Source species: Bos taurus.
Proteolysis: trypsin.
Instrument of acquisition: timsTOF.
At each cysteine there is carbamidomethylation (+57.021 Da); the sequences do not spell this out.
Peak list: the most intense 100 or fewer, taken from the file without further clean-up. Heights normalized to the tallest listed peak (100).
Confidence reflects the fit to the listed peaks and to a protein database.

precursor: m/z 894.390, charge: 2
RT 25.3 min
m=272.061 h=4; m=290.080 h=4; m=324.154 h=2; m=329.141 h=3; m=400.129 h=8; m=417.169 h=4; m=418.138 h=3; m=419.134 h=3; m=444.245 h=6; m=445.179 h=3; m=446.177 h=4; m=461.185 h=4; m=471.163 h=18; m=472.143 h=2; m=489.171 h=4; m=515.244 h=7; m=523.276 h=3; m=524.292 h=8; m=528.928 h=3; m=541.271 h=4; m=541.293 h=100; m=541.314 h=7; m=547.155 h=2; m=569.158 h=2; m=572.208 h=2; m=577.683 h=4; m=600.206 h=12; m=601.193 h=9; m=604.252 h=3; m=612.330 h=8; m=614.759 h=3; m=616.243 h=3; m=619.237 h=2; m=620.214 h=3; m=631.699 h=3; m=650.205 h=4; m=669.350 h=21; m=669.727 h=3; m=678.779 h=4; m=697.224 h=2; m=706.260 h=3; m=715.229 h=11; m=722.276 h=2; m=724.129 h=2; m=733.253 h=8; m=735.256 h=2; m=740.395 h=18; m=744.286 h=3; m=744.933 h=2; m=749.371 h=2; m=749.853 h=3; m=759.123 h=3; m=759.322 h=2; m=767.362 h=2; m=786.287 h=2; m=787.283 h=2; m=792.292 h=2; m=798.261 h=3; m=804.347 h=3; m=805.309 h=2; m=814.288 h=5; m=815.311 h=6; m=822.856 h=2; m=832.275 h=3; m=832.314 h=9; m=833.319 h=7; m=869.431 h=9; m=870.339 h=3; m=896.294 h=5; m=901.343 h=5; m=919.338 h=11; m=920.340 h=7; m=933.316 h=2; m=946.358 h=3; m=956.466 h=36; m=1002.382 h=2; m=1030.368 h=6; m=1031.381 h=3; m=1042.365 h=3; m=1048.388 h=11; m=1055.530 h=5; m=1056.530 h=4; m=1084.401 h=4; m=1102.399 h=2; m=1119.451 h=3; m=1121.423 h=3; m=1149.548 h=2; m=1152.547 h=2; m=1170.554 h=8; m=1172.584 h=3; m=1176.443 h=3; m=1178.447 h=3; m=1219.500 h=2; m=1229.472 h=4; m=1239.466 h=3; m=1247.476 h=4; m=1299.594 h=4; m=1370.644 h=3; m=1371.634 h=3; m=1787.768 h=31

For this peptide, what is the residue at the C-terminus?
K = lysine.

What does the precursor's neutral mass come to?
By the relation M = (m/z − 1.00728) × 2, M is 1786.765 Da.

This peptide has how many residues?
Residue count: 17.

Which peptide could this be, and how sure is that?
ECQAEDVSEAGAPPEAK, 99%

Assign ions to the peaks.
m/z 444.245: y4
m/z 541.293: y5
m/z 612.330: y6
m/z 669.350: y7
m/z 740.395: y8
m/z 869.431: y9
m/z 956.466: y10
m/z 1055.530: y11
m/z 1170.554: y12
m/z 1299.594: y13
m/z 1370.644: y14
m/z 749.853: y15++
m/z 290.080: b2
m/z 418.138: b3
m/z 489.171: b4
m/z 733.253: b6
m/z 832.314: b7
m/z 919.338: b8
m/z 1048.388: b9
m/z 1176.443: b11
m/z 1247.476: b12
m/z 523.276: y5-H2O
m/z 1152.547: y12-H2O
m/z 400.129: b3-H2O
m/z 471.163: b4-H2O
m/z 472.143: b4-NH3
m/z 600.206: b5-H2O
m/z 601.193: b5-NH3
m/z 715.229: b6-H2O
m/z 814.288: b7-H2O
m/z 901.343: b8-H2O
m/z 1030.368: b9-H2O
m/z 1102.399: b10-NH3
m/z 1229.472: b12-H2O
m/z 1787.768: prec
m/z 324.154: internal PPE
m/z 833.319: b7 iso1
m/z 920.340: b8 iso1
m/z 1056.530: y11 iso1

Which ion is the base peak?
mz=541.293; ion=y5; description=the last 5 residues (PPEAK), charge 1+

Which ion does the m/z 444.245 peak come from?
The m/z 444.245 peak is y4, meaning the last 4 residues (PEAK), charge 1+.

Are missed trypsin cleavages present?
Missed sites: 0.